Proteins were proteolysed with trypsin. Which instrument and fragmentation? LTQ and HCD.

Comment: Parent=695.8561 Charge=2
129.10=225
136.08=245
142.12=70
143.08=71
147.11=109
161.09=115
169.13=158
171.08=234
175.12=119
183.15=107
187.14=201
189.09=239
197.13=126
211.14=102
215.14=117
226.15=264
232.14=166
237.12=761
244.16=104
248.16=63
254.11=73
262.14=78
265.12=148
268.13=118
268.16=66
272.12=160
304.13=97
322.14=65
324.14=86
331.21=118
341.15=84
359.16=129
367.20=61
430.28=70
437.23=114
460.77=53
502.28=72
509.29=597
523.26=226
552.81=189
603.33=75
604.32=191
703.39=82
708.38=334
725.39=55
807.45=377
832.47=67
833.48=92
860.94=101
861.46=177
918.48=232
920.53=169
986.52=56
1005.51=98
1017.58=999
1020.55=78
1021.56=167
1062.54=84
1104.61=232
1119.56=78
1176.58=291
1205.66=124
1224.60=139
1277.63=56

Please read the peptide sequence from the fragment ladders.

Precursor neutral mass is 1389.698 Da (m/z 695.8561, charge state 2+).

y series, C-terminal end first, starting from the mass of water plus a proton (19.018):
y1 175.12: +156.10 = R
y2 232.14: +57.02 = G
y3 331.21: +99.07 = V
y4 430.28: +99.07 = V
y 604.32: +174.04 = an unassigned stretch
y 703.39: +99.07 = V
y 861.46: +158.07 = a gap that fits A + S, or G + T (order open)
y 918.48: +57.02 = G
y 1005.51: +87.03 = S
y 1062.54: +57.03 = G
y 1119.56: +57.02 = G
y 1176.58: +57.02 = G
y 1277.63: +101.05 = T
From the last y ion to the intact peptide (MH+): 113.07 = L/I

These singly charged ions give only part of the sequence: LTGGGSG<gap 158.07>V<gap 174.04>VVGR. Read L as L or I.

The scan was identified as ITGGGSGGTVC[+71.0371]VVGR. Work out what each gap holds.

Gap 158.07 -> GT (158.069)
Gap 174.04 -> C[+71.0371] (174.046)
Its calculated mass is 1389.703 Da, and the precursor gives 1389.698.

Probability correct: 0.90
Peak annotations:
y1	175.12
a2	187.14
b2-H2O	197.13
b2	215.14
y2	232.14
a3	244.16
y3	331.21
y4	430.28
y11-NH3 2+	523.26
y5	604.32
y6	703.39
y8	861.46
y9	918.48
y10	1005.51
y11	1062.54
y12	1119.56
y13	1176.58
y14	1277.63